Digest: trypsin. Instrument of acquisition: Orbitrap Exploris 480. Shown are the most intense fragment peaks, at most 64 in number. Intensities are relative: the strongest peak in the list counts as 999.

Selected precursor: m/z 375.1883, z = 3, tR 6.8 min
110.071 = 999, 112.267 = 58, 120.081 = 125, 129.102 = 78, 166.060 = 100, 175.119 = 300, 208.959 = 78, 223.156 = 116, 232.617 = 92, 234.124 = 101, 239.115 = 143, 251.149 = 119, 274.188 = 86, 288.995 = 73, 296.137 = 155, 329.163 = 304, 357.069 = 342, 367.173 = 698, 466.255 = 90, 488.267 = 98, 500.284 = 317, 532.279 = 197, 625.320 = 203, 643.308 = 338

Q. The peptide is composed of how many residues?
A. It contains 10 residues.

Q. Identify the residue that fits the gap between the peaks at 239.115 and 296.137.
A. The spacing of 57.022 matches glycine (G), whose residue mass is 57.021.

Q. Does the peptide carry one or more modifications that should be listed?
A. Modifications to report: none.

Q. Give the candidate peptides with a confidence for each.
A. THGAPQDEIR
Match confidence: firm

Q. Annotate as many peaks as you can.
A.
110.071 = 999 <imm. H>, 112.267 = 58 <none>, 120.081 = 125 <none>, 129.102 = 78 <none>, 166.060 = 100 <none>, 175.119 = 300 <y1>, 208.959 = 78 <none>, 223.156 = 116 <none>, 232.617 = 92 <b5^2+>, 234.124 = 101 <none>, 239.115 = 143 <b2>, 251.149 = 119 <none>, 274.188 = 86 <none>, 288.995 = 73 <none>, 296.137 = 155 <b3>, 329.163 = 304 <none>, 357.069 = 342 <none>, 367.173 = 698 <b4>, 466.255 = 90 <none>, 488.267 = 98 <none>, 500.284 = 317 <none>, 532.279 = 197 <y4>, 625.320 = 203 <none>, 643.308 = 338 <y5-NH3>

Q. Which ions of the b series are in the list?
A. b2, b3, b4 and b5.

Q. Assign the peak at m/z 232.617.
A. m/z 232.617 corresponds to b5^2+, i.e. the first 5 residues (THGAP), charge 2+.

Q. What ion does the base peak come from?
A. m/z 110.071: imm. H, the immonium ion of histidine.